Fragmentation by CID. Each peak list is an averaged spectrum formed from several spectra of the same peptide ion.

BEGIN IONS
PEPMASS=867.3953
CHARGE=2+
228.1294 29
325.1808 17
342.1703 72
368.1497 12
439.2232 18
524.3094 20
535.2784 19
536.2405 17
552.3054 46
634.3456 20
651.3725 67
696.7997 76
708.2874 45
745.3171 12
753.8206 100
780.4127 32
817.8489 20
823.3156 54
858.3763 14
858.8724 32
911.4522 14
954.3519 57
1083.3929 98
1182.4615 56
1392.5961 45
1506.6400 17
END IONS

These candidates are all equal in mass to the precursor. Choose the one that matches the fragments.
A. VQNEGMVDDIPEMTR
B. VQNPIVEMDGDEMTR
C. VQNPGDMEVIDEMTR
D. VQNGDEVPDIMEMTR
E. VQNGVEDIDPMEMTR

Answer: B (VQNPIVEMDGDEMTR). Match counts for b and y ions: 8 for A, 18 for B, 9 for C, 8 for D and 8 for E.

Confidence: 99%
Peak annotations:
| m/z | ion |
|---|---|
| 536.2405 | y4 |
| 708.2874 | y6 |
| 823.3156 | y7 |
| 954.3519 | y8 |
| 1083.3929 | y9 |
| 1182.4615 | y10 |
| 1392.5961 | y12 |
| 696.7997 | y12++ |
| 1506.6400 | y13 |
| 753.8206 | y13++ |
| 817.8489 | y14++ |
| 228.1294 | b2 |
| 342.1703 | b3 |
| 439.2232 | b4 |
| 552.3054 | b5 |
| 651.3725 | b6 |
| 780.4127 | b7 |
| 911.4522 | b8 |
| 535.2784 | b5-NH3 |
| 634.3456 | b6-NH3 |
| 524.3094 | a5 |
| 858.3763 | precursor-H2O++ |
| 858.8724 | precursor-NH3++ |
| 325.1808 | int. NPI |